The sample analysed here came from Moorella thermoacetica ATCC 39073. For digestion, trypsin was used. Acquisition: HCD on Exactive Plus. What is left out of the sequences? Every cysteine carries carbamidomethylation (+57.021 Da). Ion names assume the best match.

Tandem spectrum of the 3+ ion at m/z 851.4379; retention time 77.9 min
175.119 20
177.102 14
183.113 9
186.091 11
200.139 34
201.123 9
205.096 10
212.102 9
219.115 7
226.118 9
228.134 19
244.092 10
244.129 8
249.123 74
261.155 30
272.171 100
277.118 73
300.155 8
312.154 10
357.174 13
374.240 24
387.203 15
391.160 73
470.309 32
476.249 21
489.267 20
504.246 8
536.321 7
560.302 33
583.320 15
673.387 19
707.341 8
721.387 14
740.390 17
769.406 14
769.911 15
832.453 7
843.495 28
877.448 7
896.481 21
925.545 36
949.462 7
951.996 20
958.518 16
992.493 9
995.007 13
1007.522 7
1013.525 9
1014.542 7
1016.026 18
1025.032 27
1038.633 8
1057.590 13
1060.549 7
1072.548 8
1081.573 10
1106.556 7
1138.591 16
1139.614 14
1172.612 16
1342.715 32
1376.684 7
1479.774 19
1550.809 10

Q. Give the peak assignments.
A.
y2: 261.155
y3: 374.240
y4: 489.267
y5: 560.302
y6: 673.387
y8: 843.495
y9: 958.518
y10: 1057.590
y11: 1172.612
y13: 1342.715
y14: 1479.774
y14²⁺: 740.390
y15: 1550.809
y16²⁺: 832.453
y18²⁺: 896.481
y20²⁺: 1025.032
y21²⁺: 1081.573
y21³⁺: 721.387
y22²⁺: 1138.591
b2: 277.118
b3: 391.160
b4: 504.246
y2-NH3: 244.129
y19-NH3²⁺: 951.996
y20-H2O²⁺: 1016.026
a2: 249.123
a4: 476.249
int NI-CO: 200.139
int NI: 228.134
int EN: 244.092
int IAD: 300.155
int ENI: 357.174

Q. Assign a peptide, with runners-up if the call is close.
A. FENIEQGALAHGIDVDGLIADLNK, probability 0.99